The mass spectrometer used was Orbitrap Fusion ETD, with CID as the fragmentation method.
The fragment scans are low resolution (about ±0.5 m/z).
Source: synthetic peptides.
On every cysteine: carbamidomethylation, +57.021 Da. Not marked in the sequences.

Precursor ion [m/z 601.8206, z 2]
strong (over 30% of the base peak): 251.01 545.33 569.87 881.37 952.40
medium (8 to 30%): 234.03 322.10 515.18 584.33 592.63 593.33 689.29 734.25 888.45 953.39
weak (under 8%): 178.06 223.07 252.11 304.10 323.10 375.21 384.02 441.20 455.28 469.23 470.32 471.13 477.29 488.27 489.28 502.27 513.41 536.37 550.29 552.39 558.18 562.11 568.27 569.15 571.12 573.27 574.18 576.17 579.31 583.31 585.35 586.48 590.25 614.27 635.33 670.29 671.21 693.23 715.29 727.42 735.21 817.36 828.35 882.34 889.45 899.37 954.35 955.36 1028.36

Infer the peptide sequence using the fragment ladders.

At charge 2+, a precursor m/z of 601.8206 gives a neutral mass of 1201.627 Da.

Series: y; read from: C-terminus; start: water plus a proton (19.018):
y? 375.21: +356.19 = an unread stretch
y? 488.27: +113.06 = L/I
y? 635.33: +147.06 = a gap consistent with F, or M(+15.99)
y? 734.25: +98.92 = V
y? 881.37: +147.12 = F
y? 952.40: +71.03 = A
From the last y ion to the whole peptide (MH+): 250.23 = a gap that fits H + L/I, or S + Y (order open)

The b ladder begins at 1.007 (a proton) and is read from the N-terminus:
b2 251.01: +250.00 = a gap that fits H + L/I, or S + Y (order open)
b3 322.10: +71.09 = A
b4 469.23: +147.13 = F
b5 568.27: +99.04 = V
b6 715.29: +147.02 = a gap consistent with F, or M(+15.99)
b7 828.35: +113.06 = L/I
b8 899.37: +71.02 = A
b9 1028.36: +128.99 = E
Delta (MH+ - H2O - last b): 156.26 = R

These steps get as far as [250.00 Da]AFV[147.02 Da]LAER, leaving the gaps open. Read L as L or I.

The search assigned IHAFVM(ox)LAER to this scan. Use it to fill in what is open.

The gap of 250.00 is IH, calculated 250.143.
The gap of 147.02 is M(ox), calculated 147.035.
Total: 1201.628 Da calculated, 1201.627 Da from the precursor.

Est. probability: 0.99
Peak annotations: a2 at 223.07, b2-17 at 234.03, b2 at 251.01, b3 at 322.10, y3 at 375.21, b4 at 469.23, b4 isotope at 470.32, y4 at 488.27, b9^2 at 515.18, y9^2 at 545.33, b5-18 at 550.29, b5 at 568.27, b5 isotope at 569.15, parent-18^2 at 592.63, y5 at 635.33, b6 at 715.29, y6 at 734.25, y6 isotope at 735.21, b7 at 828.35, y7 at 881.37, y7 isotope at 882.34, b8 at 899.37, y8 at 952.40, y8 isotope at 953.39, b9 at 1028.36